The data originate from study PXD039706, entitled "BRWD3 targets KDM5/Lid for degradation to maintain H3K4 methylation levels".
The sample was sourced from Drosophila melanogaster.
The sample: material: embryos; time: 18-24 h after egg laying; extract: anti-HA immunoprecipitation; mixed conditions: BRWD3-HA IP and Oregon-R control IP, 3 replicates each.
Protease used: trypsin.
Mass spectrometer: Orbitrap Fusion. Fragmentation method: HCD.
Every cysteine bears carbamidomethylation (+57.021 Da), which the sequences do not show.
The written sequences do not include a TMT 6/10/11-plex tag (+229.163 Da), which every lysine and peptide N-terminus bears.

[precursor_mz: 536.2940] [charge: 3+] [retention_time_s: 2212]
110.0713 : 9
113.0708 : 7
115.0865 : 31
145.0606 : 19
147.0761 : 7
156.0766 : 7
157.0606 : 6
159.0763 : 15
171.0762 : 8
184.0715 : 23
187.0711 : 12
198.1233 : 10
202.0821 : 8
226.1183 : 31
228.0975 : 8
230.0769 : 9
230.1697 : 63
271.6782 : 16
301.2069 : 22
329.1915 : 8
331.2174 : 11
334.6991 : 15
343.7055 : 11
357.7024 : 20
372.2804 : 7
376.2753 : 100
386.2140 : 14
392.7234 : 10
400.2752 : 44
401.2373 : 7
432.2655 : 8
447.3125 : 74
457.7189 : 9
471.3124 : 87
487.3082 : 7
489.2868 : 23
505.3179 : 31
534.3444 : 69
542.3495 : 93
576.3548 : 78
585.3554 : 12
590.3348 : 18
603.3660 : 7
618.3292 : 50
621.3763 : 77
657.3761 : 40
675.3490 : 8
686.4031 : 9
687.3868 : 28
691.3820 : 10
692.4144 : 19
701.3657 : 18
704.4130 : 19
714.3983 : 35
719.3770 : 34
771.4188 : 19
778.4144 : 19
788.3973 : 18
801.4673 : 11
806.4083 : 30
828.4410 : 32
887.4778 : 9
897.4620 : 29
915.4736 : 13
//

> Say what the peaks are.
y1 +K = 376.2753 | y2 +E = 505.3179 | y3 +A = 576.3548 | y4 +Q = 704.4130 | y5 +P = 801.4673 | y5++ = 401.2373 | b1 +T = 331.2174 | b2 +T = 432.2655 | b3 +G = 489.2868 | b4 +E = 618.3292 | b5 +T = 719.3770 | b6 +S = 806.4083 | y2-H2O = 487.3082 | y4-H2O = 686.4031 | y4-NH3 = 687.3868 | y4-H2O++ = 343.7055 | y5-NH3++ = 392.7234 | b5-H2O = 701.3657 | b6-H2O = 788.3973 | a4 = 590.3348 | a5 = 691.3820 | a6 = 778.4144 | whole tag = 230.1697

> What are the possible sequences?
TTGETSPQAEK (almost certain)

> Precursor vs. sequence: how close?
Error -0.9 ppm vs. calculated m/z 536.2945.